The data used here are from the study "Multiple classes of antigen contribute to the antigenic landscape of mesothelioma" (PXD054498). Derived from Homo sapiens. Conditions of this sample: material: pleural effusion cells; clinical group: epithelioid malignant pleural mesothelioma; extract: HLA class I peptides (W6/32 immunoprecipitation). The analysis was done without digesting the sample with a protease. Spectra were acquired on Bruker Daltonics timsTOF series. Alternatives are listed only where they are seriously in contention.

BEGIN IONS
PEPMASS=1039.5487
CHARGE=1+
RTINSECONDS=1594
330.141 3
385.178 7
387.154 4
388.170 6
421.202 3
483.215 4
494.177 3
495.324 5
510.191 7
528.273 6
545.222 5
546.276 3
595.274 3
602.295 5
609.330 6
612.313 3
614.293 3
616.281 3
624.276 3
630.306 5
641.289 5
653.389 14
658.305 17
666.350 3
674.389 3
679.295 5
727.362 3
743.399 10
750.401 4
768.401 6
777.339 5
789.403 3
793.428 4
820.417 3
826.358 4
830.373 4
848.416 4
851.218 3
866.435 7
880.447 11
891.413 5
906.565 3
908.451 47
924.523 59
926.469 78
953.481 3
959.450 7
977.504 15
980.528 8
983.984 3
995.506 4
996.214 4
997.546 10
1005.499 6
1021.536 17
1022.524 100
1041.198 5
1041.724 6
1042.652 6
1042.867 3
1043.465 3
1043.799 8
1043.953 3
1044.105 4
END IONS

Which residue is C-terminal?
L/I = leucine or isoleucine.

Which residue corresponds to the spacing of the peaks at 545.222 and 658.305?
With a residue mass of 113.084, leucine or isoleucine (L/I) matches the gap of 113.083.

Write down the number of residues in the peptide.
9 residues.

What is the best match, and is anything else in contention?
DRDGTIIHL, high

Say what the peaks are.
b3 = 387.15, y4 = 495.32, b5 = 545.22, a6 = 630.31, b6-NH3 = 641.29, y6 = 653.39, b6 = 658.31, y7-H2O = 750.40, y7 = 768.40, a8 = 880.45, b8-NH3 = 891.41, b8 = 908.45, y8 = 924.52, prec-H2O = 1021.54, prec-NH3 = 1022.52

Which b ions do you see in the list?
b3, b5, b6 and b8.

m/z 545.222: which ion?
Assignment for m/z 545.222: b5, i.e. the first 5 residues (DRDGT), charge 1+.